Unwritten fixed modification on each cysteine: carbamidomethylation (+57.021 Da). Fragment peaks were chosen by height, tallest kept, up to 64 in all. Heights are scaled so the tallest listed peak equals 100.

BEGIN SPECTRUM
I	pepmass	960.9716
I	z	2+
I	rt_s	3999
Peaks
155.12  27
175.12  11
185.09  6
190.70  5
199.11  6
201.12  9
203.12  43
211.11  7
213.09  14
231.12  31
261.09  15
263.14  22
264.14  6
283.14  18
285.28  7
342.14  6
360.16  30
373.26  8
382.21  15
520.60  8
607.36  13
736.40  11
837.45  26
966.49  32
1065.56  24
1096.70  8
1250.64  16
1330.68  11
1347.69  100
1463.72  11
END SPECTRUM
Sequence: VMEVDPGQVETEFSVVR [0.99]
PTMs: none | Mass error: -0.6 ppm | Backbone bonds with an ion: 11 of 16 | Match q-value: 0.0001 | Organism: Madurella mycetomatis | Residues the ladder does not order: V1-M2, V4-D5, G7-Q8, F13-S14
Peak assignments: 1347.69 -> y12 | 203.12 -> a2 | 966.49 -> y8 | 231.12 -> b2 | 360.16 -> b3 | 837.45 -> y7 | 1065.56 -> y9 | 283.14 -> internal PGQ | 1250.64 -> y11 | 382.21 -> internal PGQV | 261.09 -> internal ME | 213.09 -> internal DP | 607.36 -> y5 | 1330.68 -> y12-NH3 | 736.40 -> y6 | 175.12 -> y1 | 373.26 -> y3 | 185.09 -> internal DP-CO

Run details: organism=Madurella mycetomatis. Conditions of this sample: strain: MM55; material: mycelia; treatment: iron limitation; time: 7 days; medium: iron-deplete yeast nitrogen base with glucose and glutamine, pH 6.5; extract: SDS lysate, FASP tryptic digest. Digestion protease: trypsin. Recorded with HCD fragmentation (instrument: Q Exactive).